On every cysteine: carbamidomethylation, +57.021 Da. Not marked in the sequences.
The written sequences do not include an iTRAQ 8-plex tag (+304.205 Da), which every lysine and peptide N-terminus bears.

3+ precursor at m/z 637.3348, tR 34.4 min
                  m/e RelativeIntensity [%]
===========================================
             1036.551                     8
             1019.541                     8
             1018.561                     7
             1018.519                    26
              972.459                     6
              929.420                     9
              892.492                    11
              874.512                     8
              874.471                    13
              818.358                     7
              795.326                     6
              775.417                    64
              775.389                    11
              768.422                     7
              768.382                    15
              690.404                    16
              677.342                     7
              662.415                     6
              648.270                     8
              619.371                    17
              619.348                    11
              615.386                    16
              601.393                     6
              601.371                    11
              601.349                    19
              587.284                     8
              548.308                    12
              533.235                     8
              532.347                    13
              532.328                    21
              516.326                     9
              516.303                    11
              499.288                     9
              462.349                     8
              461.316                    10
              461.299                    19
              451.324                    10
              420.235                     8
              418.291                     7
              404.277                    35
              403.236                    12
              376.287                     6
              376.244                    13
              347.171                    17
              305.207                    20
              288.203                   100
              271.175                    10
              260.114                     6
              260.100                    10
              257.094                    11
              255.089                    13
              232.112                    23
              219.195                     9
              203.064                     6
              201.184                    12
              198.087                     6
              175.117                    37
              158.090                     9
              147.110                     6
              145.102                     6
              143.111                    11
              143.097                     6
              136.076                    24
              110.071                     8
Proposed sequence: VGASASDGSVCVLDLR
Probability correct: 99%
Mods: only the fixed ones | Formula: C72[13C]7H136N23[15N]O28S | Theoretical neutral mass: 1908.9882 Da | Precursor mass error: -2.9 ppm | Explained intensity: 48% | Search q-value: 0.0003 | Protein's organism: Felis catus | Precursor neutral mass: 1908.983 Da | Order not fixed by the main ion series: S6-D7, G8-S9, V12-L13
What each peak is: y2 (288.203), y6 (775.417), y1 (175.117), b1 (404.277), y9 (1018.519), b2 (461.299), b4 (619.371), y5 (615.386), b5 (690.404), y7 (874.471), b3 (532.347), y3 (403.236), b4-18 (601.371), y2-17 (271.175), y1-17 (158.090), y4-17 (499.288), int(SD) (203.064), a1 (376.287), a5 (662.415)

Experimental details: The origin of the sample is Felis catus. Tissue lysed in urea/thiourea, trypsin digestion, 8-plex iTRAQ labelling, SCX into 20 fractions, nanoLC on C18, TripleTOF 5600 data-dependent acquisition. Experimental condition: time: 7 days post-infection. The proteins had been digested by trypsin. Instrument for these spectra: TripleTOF 5600.